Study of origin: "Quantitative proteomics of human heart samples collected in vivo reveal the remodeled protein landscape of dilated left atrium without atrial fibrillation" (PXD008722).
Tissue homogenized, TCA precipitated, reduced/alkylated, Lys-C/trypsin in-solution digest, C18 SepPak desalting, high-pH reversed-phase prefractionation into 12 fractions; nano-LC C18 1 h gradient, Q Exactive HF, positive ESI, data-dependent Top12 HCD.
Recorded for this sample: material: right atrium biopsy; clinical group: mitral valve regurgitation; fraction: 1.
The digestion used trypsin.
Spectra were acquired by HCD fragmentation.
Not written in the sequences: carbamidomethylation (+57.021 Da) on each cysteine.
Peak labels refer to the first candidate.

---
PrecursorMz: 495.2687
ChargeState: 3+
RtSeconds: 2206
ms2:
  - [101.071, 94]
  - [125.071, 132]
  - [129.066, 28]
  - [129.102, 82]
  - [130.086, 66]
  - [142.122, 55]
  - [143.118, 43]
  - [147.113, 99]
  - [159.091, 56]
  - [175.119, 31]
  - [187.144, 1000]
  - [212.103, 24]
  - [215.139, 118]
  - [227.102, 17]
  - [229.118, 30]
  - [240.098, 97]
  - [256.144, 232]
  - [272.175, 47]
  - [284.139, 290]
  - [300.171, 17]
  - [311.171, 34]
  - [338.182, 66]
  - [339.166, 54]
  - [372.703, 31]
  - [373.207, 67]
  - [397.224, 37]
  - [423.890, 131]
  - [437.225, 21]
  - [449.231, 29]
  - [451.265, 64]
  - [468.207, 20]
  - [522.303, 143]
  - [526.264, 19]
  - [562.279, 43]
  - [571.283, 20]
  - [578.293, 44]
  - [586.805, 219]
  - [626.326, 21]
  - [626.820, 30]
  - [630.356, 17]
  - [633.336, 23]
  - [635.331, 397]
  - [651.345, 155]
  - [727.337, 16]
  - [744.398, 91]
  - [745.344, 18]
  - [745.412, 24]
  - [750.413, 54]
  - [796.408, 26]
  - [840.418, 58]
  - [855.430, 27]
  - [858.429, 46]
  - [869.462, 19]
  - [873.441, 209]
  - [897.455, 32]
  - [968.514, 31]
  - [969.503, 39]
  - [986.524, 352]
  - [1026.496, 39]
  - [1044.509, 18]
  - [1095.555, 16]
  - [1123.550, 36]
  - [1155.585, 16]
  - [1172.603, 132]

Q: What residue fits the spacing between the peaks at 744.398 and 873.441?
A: The distance between the peaks is 129.043, which fits the residue mass of glutamate (E), 129.043.

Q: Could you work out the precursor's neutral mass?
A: M = (m/z − 1.00728) × 3 = 1482.784 Da.

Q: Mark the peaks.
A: [(129.102, "y1-H2O"), (130.086, "y1-NH3"), (147.113, "y1"), (159.091, "W immonium"), (187.144, "a2"), (215.139, "b2"), (227.102, "int PE"), (229.118, "y4-NH3^2"), (256.144, "int PW-CO"), (272.175, "int WL-CO"), (284.139, "int PW"), (300.171, "int WL"), (372.703, "y6^2"), (373.207, "y3"), (397.224, "int IPW"), (423.890, "y10^3"), (437.225, "y7^2"), (526.264, "int PWLE"), (578.293, "y9-NH3^2"), (586.805, "y9^2"), (626.326, "y10-H2O^2"), (626.820, "y10-NH3^2"), (630.356, "y5"), (635.331, "y10^2"), (744.398, "y6"), (796.408, "int PWLENR"), (855.430, "y7-H2O"), (873.441, "y7"), (968.514, "y8-H2O"), (969.503, "y8-NH3"), (986.524, "y8"), (1155.585, "y9-NH3"), (1172.603, "y9")]

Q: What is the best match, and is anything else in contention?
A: TIPWLENRTPEK (confidence 0.99)